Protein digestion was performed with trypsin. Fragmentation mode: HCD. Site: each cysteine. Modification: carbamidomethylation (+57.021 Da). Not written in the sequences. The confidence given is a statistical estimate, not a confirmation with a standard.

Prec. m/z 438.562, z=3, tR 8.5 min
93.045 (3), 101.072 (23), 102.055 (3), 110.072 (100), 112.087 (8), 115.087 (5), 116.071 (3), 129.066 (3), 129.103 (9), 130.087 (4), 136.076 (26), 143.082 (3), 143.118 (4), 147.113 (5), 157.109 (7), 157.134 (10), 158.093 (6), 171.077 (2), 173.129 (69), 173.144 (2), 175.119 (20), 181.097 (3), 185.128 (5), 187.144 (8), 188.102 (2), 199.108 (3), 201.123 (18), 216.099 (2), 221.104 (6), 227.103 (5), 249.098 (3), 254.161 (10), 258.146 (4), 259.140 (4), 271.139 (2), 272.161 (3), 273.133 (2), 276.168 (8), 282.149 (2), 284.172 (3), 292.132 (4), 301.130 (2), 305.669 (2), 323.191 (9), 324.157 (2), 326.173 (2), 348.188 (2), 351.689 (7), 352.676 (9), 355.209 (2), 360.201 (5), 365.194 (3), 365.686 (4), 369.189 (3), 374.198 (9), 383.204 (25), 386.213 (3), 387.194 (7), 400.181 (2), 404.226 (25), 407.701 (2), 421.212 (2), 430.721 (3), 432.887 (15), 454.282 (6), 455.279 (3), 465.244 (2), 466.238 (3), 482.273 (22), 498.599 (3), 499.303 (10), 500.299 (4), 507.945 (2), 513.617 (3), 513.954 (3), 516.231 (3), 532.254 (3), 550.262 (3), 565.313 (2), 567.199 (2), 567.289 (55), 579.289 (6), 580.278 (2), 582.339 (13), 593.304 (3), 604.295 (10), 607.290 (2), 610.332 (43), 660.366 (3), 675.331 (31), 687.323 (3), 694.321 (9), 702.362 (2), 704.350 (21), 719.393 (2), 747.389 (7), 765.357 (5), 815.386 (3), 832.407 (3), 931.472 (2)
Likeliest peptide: RPEVQHYQTR
Estimated probability: 0.99
Next best: nothing close
Modifications: none; Intensity explained: 61%; Backbone bonds with an ion: 9 of 9; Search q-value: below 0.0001; Order not fixed by the main ion series: none
Annotated peaks: imm(Q) (101.072), imm(E) (102.055), imm(H) (110.072), imm(R-NH3) (112.087), imm(Y) (136.076), y1-H2O (157.109), y1-NH3 (158.093), y1 (175.119), internal PE-CO (199.108), internal PE (227.103), b2 (254.161), y2-NH3 (259.140), internal HY-CO (273.133), y2 (276.168), internal HY (301.130), b5^2 (305.669), internal PEV (326.173), y5^2 (352.676), a3 (355.209), b3-H2O (365.194), b6-NH3^2 (365.686), b6^2 (374.198), b3 (383.204), y3-H2O (386.213), y3 (404.226), y6-H2O^2 (407.701), precursor-NH3^3 (432.887), b4-NH3 (465.244), y7^2 (466.238), b4 (482.273), y4-NH3 (550.262), y4 (567.289), y9^2 (579.289), a5 (582.339), b5-NH3 (593.304), b5 (610.332), y5-NH3 (687.323), y5 (704.350), a6 (719.393), b6 (747.389), y6-NH3 (815.386), y6 (832.407), y7 (931.472)